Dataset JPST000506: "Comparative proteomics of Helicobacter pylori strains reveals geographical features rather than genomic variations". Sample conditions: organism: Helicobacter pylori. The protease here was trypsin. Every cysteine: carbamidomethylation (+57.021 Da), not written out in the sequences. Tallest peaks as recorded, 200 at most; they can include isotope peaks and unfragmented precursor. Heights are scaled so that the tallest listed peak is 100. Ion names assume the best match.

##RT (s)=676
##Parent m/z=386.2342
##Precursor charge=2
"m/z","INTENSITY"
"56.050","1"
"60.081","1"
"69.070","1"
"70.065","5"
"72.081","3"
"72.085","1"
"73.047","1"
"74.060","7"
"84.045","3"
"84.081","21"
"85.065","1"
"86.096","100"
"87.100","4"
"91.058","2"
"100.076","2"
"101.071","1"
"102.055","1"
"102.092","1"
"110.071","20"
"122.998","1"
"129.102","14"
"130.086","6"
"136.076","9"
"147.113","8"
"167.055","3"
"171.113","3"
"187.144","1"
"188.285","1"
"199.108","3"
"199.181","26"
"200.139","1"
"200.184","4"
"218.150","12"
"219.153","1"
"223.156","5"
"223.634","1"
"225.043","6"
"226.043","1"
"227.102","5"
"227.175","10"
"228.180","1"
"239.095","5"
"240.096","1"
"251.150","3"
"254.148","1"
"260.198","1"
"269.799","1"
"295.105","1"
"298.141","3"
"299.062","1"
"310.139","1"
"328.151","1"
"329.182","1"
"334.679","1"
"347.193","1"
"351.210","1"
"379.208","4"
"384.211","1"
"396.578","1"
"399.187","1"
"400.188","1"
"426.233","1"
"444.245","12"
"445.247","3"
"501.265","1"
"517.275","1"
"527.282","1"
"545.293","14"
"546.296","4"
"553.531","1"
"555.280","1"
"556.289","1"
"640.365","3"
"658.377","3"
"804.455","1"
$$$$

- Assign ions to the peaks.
  y1 147.113 | y2 218.150 | y3 347.193 | y4 444.245 | y5 545.293 | y6 658.377 | b2 227.175 | y1-H2O 129.102 | y1-NH3 130.086 | y2-H2O 200.139 | y3-H2O 329.182 | y4-H2O 426.233 | y5-H2O 527.282 | y6-H2O 640.365 | a2 199.181 | int. TP-CO 171.113 | int. TP 199.108 | int. PE 227.102 | int. PEA 298.141 | int. TPE-H2O 310.139 | int. TPE 328.151 | int. TPEA 399.187 | imm P 70.065 | imm T 74.060 | imm E-H2O 84.045 | imm K-NH3 84.081 | imm L/I 86.096 | imm E 102.055 | imm L/I isotope 87.100 | a2 isotope 200.184 | y2 isotope 219.153 | b2 isotope 228.180 | int. TPEA isotope 400.188 | y4 isotope 445.247 | y5 isotope 546.296

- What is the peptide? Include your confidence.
  LLTPEAK (0.99)

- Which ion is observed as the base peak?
  You are looking at imm L/I at m/z 86.096, which corresponds to the immonium ion of leucine or isoleucine.

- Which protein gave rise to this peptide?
  CagY protein (cagY, E0WIK7, Helicobacter pylori), residues 772 to 778; the same sequence is also encoded elsewhere (other genes: 48).

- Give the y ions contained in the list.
  y1, y2, y3, y4, y5 and y6.

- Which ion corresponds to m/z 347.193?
  Peak at m/z 347.193, assigned y3: the last 3 residues (EAK), charge 1+.